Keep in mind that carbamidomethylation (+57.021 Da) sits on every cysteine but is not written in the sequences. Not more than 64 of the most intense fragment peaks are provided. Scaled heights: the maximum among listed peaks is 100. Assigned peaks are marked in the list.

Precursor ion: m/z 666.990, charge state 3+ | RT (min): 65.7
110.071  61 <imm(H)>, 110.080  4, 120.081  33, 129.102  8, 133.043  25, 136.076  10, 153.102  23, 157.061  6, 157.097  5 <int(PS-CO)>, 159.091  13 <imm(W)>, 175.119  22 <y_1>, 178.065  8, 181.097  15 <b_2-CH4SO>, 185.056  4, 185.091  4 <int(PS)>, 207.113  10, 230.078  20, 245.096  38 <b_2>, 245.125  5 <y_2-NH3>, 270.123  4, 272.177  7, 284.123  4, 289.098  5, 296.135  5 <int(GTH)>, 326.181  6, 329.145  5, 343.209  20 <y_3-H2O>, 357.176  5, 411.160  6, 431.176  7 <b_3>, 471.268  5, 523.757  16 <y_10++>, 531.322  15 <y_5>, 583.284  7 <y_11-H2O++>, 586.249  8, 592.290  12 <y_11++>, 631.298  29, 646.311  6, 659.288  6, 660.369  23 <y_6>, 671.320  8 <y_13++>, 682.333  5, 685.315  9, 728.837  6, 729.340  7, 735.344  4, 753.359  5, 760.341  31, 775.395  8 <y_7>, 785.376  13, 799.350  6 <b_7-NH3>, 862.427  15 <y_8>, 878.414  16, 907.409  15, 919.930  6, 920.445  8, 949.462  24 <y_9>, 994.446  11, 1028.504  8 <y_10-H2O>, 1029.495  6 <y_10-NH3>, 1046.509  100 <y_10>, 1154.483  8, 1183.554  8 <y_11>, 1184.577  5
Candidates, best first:
- PM[Oxidation]WLNGTHPSSDEGIVSR (prob. 0.80)
- P[Oxidation]MWLNGTHPSSDEGIVSR (prob. 0.10)
Protein: Uromodulin (UMOD, P07911); Location: 228-245; Measured neutral mass: 1997.948 Da

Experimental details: The sample is from Homo sapiens. Sample conditions: material: urine; method: Orbitrap Exploris 480, FAIMS 3 compensation voltages, 180 min gradient. Proteolysis was carried out with trypsin. Fragmentation was done with HCD.